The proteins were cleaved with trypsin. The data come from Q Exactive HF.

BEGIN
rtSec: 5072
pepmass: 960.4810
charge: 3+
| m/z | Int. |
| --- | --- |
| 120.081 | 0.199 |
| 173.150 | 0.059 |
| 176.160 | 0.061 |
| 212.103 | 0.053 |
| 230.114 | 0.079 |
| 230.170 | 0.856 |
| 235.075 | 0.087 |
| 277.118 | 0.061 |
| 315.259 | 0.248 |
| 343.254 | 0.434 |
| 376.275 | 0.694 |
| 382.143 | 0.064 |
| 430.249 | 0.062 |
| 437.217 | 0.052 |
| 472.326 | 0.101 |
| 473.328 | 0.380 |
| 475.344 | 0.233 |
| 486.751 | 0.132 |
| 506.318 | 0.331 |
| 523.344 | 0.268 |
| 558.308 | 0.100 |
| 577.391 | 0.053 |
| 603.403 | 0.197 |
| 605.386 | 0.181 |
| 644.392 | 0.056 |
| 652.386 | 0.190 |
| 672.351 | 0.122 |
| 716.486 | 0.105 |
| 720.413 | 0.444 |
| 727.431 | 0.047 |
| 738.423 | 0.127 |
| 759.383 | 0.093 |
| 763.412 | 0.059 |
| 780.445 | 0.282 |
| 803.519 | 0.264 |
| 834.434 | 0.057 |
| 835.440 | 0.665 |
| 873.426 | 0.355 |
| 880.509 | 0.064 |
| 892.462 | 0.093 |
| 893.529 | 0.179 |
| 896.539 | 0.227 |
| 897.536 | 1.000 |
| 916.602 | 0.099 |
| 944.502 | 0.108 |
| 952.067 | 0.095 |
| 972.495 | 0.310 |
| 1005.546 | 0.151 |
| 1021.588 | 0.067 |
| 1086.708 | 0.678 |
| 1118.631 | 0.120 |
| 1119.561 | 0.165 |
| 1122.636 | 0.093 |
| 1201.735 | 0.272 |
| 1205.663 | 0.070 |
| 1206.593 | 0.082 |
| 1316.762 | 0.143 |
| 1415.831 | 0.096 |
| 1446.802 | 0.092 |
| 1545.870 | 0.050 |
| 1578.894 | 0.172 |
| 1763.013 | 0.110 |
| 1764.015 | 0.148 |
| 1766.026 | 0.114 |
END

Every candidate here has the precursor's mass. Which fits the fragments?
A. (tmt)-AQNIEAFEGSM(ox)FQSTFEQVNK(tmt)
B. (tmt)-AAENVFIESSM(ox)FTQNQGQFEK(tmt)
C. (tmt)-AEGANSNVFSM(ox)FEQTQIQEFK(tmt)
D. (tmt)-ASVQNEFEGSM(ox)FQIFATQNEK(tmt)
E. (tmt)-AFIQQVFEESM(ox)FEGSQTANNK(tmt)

(tmt)-AEGANSNVFSM(ox)FEQTQIQEFK(tmt) (C). A count of matched b and y ions gives 1 for A, 3 for B, 15 for C, 2 for D and 1 for E.

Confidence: almost certain, 99%
Assignments:
  120.081 immonium F
  230.170 cleaved tag
  376.275 y1
  382.143 internal-FSM(ox)
  430.249 b2
  506.318 y2-17
  523.344 y2
  558.308 b4
  652.386 y3
  672.351 b5
  759.383 b6
  763.412 y4-17
  780.445 y4
  873.426 b7
  893.529 y5
  944.502 a8
  972.495 b8
  1021.588 y6
  1119.561 b9
  1122.636 y7
  1206.593 b10